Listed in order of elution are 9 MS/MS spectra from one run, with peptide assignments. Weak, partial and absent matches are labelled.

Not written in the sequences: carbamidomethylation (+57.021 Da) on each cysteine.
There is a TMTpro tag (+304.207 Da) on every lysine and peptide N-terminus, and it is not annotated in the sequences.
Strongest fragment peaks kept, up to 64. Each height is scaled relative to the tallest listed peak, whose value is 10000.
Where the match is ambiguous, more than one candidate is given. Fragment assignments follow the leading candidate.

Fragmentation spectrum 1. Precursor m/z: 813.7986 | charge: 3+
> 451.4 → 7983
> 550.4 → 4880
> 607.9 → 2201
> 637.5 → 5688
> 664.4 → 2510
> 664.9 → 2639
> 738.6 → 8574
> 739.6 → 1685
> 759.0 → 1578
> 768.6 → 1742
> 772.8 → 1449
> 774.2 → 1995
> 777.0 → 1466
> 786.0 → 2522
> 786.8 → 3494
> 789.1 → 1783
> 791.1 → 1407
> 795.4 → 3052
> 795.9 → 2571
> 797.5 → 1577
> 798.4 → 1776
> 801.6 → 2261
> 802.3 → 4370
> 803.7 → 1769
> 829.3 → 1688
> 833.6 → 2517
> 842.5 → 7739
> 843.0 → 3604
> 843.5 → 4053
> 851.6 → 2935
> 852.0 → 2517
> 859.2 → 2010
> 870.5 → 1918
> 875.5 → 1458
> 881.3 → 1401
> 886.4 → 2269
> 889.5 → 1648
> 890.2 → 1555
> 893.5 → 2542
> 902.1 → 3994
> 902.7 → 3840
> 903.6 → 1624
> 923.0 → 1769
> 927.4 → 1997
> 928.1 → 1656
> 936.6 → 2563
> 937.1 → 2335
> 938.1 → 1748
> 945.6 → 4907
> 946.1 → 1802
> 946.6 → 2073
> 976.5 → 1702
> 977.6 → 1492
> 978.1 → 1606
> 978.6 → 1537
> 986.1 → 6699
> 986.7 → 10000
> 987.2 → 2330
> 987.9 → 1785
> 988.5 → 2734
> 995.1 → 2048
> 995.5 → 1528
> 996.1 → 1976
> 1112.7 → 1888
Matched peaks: 451.4 -> y1 +K, 550.4 -> y2 +V, 637.5 -> y3 +S, 738.6 -> y4 +T, 851.6 -> y5 +L, 1112.7 -> y8 +SSS, 607.9 -> b8++, 664.4 -> b9++ +L, 795.4 -> b12++ +SSS, 902.1 -> b14++ +LT, 945.6 -> b15++ +S, 995.1 -> b16++ +V, 833.6 -> y5-H2O, 842.5 -> b13-H2O++, 986.1 -> b16-H2O++, 739.6 -> y4 isotope
First choice: SLHQQSTQLSSSLTSVK (confidence 0.85); something unlisted (confidence 0.15)
Formula: C92[13C]14H181N25[15N]4O35; Residues the ladder does not order: S1-Q8

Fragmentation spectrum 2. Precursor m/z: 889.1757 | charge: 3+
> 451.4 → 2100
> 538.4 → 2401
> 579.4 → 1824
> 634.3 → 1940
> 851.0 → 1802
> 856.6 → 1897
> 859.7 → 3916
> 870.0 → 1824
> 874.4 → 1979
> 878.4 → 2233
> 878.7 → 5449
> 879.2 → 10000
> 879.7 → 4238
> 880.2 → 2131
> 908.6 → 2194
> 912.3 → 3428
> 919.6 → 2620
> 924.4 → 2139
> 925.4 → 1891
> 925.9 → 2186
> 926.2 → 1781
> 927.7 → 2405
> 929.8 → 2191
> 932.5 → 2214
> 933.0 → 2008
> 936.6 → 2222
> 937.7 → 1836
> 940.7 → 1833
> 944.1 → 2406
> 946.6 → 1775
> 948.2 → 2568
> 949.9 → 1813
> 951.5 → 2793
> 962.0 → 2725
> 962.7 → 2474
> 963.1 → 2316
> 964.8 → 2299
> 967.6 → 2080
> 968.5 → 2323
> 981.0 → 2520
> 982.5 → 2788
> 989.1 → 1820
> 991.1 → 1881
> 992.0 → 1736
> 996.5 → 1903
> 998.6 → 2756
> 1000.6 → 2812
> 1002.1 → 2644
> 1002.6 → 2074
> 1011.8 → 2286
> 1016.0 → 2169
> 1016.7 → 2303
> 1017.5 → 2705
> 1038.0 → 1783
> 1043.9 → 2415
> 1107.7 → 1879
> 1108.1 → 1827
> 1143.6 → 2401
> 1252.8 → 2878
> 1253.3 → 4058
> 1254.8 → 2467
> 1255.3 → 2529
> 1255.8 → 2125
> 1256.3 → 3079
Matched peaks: 451.4 -> y1 +K, 538.4 -> y2 +S, 908.6 -> y5 +ELQ, 924.4 -> y10++, 1016.7 -> y12++ +NA, 634.3 -> b3 +DVD, 982.5 -> b6 +NAY, 879.2 -> b10++, 944.1 -> b11++ +E, 1000.6 -> b12++ +L, 1108.1 -> b14++ +QS
First choice: DVDNAYMIKVELQSK (confidence 0.45); something unlisted (confidence 0.55)

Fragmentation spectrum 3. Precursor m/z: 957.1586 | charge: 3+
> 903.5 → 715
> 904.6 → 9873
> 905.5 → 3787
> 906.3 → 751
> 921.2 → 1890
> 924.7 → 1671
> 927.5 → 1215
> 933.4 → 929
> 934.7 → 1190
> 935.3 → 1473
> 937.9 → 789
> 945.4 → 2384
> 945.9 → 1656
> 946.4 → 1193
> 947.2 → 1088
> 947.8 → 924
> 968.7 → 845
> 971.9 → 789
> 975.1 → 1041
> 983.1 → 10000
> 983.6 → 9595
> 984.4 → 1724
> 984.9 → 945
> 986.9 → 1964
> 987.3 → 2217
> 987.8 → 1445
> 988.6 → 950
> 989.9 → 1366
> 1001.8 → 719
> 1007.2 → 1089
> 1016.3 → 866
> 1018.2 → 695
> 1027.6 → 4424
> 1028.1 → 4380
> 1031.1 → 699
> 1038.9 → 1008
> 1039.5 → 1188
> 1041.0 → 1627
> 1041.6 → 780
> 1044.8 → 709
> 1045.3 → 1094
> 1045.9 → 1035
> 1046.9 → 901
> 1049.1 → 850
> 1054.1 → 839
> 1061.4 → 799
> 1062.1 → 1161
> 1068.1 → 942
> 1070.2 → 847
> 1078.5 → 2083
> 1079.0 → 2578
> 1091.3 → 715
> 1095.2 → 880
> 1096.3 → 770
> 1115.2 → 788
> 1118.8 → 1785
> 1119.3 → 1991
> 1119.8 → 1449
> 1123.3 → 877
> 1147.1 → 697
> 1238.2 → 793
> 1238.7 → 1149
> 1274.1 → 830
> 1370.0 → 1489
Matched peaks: none
First choice: unknown

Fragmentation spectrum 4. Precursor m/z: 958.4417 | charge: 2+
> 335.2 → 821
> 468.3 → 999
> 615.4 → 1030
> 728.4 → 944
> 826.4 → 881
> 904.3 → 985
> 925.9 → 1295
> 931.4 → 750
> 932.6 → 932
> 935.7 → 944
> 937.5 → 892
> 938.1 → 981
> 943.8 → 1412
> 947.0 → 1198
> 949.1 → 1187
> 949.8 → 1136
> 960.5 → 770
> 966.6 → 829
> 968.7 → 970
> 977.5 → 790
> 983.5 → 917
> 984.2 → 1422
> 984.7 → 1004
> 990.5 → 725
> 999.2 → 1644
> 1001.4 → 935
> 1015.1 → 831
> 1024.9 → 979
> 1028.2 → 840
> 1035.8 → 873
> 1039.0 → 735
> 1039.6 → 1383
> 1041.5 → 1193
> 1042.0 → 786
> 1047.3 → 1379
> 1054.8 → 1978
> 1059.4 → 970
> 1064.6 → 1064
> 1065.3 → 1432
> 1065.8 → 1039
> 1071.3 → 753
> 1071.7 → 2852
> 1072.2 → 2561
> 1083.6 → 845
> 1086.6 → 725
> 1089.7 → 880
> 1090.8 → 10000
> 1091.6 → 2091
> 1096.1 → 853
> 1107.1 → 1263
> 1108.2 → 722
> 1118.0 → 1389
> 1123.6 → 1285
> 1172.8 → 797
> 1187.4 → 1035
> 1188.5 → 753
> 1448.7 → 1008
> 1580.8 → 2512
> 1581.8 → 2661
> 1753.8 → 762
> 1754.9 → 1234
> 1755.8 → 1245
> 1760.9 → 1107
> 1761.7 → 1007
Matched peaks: none
First choice: no confident match

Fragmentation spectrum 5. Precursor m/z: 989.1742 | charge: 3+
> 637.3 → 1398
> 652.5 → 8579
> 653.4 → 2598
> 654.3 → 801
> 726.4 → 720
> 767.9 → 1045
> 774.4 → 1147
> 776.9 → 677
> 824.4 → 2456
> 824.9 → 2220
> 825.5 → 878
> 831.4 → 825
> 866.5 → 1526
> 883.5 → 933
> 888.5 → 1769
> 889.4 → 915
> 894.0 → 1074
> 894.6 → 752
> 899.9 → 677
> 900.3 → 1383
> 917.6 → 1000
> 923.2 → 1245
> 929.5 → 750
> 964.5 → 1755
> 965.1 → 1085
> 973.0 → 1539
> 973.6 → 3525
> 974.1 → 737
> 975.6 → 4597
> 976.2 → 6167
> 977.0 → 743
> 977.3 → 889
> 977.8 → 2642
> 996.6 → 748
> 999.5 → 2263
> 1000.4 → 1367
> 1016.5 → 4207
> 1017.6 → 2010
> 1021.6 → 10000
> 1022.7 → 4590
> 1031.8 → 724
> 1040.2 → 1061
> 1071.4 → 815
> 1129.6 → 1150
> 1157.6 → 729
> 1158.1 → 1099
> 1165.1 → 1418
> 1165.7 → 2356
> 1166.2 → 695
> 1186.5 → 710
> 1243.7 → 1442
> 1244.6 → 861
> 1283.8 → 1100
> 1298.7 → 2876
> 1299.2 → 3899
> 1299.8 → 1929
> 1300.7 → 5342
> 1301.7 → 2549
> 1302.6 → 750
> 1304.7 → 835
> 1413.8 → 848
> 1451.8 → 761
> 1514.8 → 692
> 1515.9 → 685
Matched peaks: none
First choice: no confident match

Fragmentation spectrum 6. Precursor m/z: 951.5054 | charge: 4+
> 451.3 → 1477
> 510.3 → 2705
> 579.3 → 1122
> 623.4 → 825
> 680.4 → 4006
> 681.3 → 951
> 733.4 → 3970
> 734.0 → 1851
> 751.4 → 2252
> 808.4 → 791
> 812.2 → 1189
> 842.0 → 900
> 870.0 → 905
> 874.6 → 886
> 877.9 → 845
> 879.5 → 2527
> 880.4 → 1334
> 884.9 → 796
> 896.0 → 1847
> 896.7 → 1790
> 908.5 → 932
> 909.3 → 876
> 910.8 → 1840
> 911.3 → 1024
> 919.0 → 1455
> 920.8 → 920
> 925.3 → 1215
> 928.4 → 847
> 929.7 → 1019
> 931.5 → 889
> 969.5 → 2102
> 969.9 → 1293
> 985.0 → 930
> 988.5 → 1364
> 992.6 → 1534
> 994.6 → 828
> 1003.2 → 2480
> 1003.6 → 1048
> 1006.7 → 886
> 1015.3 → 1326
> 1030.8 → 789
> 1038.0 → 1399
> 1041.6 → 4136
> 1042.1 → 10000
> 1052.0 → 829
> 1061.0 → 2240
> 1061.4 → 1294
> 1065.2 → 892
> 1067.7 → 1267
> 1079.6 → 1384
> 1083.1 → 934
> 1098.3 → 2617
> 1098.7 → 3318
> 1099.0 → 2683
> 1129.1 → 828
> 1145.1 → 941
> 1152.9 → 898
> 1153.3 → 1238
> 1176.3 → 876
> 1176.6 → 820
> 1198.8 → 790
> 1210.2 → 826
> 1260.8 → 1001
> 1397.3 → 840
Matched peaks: none
First choice: none found

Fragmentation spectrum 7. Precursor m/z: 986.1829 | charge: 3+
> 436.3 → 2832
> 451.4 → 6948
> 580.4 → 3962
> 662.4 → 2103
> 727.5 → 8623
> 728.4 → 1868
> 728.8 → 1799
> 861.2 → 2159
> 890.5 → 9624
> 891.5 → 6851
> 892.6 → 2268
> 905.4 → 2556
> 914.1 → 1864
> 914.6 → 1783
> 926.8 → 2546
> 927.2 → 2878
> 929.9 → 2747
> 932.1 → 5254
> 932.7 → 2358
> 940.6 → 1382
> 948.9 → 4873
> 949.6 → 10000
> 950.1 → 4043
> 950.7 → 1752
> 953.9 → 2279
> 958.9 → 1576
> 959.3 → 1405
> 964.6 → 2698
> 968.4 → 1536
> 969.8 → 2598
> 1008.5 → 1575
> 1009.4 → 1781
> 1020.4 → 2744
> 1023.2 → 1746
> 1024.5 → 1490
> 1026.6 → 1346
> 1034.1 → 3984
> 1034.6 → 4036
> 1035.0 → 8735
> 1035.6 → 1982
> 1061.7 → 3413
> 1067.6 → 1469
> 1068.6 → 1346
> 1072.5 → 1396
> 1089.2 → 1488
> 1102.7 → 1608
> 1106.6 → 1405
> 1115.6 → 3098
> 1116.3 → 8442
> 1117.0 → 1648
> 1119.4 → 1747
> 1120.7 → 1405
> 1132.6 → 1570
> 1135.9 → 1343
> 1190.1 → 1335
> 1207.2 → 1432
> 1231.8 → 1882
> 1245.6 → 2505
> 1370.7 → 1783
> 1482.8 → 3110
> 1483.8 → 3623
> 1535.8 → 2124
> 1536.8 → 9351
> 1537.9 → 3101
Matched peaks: 451.4 -> y1 +K, 580.4 -> y2 +E, 727.5 -> y3 +F, 890.5 -> y4 +Y, 926.8 -> y13++, 662.4 -> b3 +ELD, 1482.8 -> b10, 948.9 -> b14++, 1034.1 -> b16++ +AV, 1115.6 -> b17++ +Y, 1106.6 -> b17-H2O++, 728.4 -> y3 isotope, 891.5 -> y4 isotope
First choice: ELDPTNMTYITNQAAVYFEK (confidence 0.90)
Formula: C121[13C]14H208N26[15N]4O41S; Residues the ladder does not order: E1-D3, P4-M7, T8-I10, T11-A14, A15-V16

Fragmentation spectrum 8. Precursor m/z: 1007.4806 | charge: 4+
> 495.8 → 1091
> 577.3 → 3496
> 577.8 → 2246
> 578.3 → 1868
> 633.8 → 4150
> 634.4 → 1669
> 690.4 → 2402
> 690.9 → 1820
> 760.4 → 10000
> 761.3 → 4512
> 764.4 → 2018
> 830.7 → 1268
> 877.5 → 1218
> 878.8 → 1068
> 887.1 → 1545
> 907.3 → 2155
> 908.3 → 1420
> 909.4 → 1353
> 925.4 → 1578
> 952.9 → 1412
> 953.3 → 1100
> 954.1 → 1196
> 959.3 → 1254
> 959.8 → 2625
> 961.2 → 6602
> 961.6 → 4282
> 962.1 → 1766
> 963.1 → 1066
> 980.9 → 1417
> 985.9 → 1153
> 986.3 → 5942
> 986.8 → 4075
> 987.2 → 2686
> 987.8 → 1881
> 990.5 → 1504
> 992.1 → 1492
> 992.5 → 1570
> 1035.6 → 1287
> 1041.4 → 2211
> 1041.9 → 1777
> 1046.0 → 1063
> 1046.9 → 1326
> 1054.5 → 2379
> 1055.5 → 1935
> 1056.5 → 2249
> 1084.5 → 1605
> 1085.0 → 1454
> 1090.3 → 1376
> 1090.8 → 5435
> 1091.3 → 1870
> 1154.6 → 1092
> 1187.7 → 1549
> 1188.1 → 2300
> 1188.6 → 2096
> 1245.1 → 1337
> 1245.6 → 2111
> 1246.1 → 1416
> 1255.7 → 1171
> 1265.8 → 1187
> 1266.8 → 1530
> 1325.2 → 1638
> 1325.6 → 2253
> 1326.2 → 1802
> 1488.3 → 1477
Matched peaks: 760.4 -> y6, 907.3 -> y7 +M[Oxidation], 1054.5 -> y8 +F, 1046.0 -> y14++, 1187.7 -> y16++ +PW, 764.4 -> b4, 877.5 -> b5 +I, 990.5 -> b6 +L, 1266.8 -> b8 +YL, 633.8 -> b8++, 577.3 -> y9++ or b7++, 761.3 -> y6 isotope, 908.3 -> y7 isotope, 1055.5 -> y8 isotope
First choice: SEENILYLLCNPWCKEDTVFM[Oxidation]PDEDER (confidence 0.90)
Formula: C163[13C]14H270N38[15N]4O58S3; From protein: Protein-glutamine gamma-glutamyltransferase 4 (TGM4, A0A5F8AHV0); Protein's organism: Macaca mulatta; Residues the ladder does not order: S1-N4, Y7-L8, L9-N11, P12-W13, C14-V19, P22-R27

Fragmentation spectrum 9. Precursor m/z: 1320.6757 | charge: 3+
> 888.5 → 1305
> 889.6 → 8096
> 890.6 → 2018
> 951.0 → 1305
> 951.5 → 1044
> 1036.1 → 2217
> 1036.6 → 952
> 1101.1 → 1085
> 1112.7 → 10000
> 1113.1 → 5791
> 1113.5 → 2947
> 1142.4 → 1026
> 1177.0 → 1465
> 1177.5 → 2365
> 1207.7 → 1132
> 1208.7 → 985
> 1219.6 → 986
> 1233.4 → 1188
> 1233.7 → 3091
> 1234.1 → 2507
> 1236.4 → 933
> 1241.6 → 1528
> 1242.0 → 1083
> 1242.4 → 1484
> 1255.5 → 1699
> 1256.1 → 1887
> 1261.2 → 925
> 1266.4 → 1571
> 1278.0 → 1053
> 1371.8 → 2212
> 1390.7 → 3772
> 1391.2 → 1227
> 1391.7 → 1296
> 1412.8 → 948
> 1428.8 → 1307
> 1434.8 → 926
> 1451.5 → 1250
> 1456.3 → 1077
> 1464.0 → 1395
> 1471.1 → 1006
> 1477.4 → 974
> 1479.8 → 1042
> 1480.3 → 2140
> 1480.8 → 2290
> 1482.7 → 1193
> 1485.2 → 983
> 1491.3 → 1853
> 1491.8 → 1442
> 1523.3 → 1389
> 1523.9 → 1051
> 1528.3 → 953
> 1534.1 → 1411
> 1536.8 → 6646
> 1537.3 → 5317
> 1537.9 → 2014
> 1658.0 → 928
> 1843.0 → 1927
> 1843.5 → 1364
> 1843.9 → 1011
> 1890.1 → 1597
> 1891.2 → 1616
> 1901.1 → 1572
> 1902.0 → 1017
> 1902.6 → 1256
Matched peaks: none
First choice: not identified

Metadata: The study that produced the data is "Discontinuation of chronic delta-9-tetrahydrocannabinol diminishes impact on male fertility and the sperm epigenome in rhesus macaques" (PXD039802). Sample: Macaca mulatta. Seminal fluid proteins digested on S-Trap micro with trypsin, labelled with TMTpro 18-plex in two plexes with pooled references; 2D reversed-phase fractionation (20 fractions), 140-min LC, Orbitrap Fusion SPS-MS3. Sample details: run type: fraction series; material: seminal fluid; mixed conditions: pre-THC, moderate THC, heavy THC and post-discontinuation samples plus pooled reference. Peptides were produced with trypsin as the protease. Tandem mass spectra were obtained on Orbitrap Fusion. Expect fragment mass errors of up to 0.5 m/z.